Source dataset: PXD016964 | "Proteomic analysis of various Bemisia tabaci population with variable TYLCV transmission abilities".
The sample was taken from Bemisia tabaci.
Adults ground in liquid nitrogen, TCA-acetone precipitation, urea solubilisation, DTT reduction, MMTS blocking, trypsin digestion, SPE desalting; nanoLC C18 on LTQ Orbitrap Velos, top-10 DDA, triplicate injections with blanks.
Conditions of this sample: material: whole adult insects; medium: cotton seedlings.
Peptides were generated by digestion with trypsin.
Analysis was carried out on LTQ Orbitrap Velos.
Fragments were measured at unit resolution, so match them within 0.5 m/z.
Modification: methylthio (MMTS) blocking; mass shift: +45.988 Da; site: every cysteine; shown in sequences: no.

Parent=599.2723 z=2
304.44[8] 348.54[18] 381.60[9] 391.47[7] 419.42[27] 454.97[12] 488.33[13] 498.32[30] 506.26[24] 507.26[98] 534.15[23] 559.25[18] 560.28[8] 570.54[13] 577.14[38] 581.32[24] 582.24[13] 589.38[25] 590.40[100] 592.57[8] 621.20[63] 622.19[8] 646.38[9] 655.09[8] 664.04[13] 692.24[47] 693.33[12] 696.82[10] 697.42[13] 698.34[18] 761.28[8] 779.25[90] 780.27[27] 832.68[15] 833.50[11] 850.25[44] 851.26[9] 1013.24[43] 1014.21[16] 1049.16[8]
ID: AIYASASDDER
Confidence in the match: 0.99
Modifications: none; Formula: C49H76N14O21; Precursor error: -0.7 ppm; Bond coverage: 6 of 10; Protein match: Mitochondrial-processing peptidase subunit alpha (BEMITA_LOCUS7211, A0A9P0F3L7); Taxon: Bemisia tabaci; Stretches of unproven order: A1-I2, D8-R11
Peak identities: 534.15 y4; 621.20 y5; 692.24 y6; 779.25 y7; 850.25 y8; 1013.24 y9; 507.26 y9^2; 506.26 b5; 577.14 b6; 498.32 y9-18^2; 488.33 b5-18; 559.25 b6-18; 646.38 b7-18; 391.47 a4; 419.42 b4 or y3; 590.40 precursor-18^2; 560.28 b6-18 13C; 622.19 y5 13C; 693.33 y6 13C; 780.27 y7 13C; 851.26 y8 13C; 1014.21 y9 13C